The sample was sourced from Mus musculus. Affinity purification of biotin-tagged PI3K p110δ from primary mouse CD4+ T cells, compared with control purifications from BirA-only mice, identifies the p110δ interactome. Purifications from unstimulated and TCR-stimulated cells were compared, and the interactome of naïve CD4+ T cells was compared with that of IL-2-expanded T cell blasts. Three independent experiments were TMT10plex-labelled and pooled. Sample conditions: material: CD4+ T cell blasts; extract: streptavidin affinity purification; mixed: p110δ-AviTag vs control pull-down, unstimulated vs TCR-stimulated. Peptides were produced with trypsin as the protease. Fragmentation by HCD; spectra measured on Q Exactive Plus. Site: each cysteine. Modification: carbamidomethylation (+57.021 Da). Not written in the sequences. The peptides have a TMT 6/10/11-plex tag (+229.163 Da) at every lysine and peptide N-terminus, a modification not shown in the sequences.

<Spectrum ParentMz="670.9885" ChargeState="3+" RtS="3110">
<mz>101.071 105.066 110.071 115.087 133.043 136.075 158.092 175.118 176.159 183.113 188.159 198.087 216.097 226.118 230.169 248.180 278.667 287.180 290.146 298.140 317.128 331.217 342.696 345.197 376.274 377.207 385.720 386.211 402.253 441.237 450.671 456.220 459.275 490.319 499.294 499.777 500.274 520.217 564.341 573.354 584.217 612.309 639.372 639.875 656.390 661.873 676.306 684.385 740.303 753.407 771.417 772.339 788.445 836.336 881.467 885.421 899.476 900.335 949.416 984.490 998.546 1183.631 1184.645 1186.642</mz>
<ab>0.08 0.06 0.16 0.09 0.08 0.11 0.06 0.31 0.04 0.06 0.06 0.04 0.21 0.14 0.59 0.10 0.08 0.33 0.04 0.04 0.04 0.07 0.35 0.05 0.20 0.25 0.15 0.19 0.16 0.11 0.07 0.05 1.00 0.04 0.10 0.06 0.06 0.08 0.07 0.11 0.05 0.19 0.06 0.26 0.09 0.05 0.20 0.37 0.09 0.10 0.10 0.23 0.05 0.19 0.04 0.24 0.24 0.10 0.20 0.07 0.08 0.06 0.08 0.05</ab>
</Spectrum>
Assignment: TAGPQSQVLCGVM(+15.99)M(+15.99)DR (prob. 99%)
Theoretical neutral mass: 2009.9536 Da | Mass error: -4.9 ppm | Bond coverage: 12 of 15 | Protein match: Alpha-adducin (Add1, Q9QYC0) | Organism: Mus musculus | Precursor neutral mass: 2009.944 Da | Order taken from the database: P4-Q5, G11-V12
Assigned peaks: [(101.071, "Q immonium"), (133.043, "C(cam) immonium"), (158.092, "y1-17"), (175.118, "y1"), (226.118, "AGP internal"), (230.169, "whole tag"), (290.146, "y2"), (317.128, "CGV internal"), (331.217, "b1"), (402.253, "b2"), (450.671, "y7^2"), (459.275, "b3"), (520.217, "y4-64"), (584.217, "y4"), (656.390, "a5"), (676.306, "y6-64"), (684.385, "b5"), (740.303, "y6"), (753.407, "b6-18"), (771.417, "b6"), (836.336, "y7-64"), (881.467, "b7-18"), (899.476, "b7"), (900.335, "y7"), (949.416, "y8-64"), (998.546, "b8")]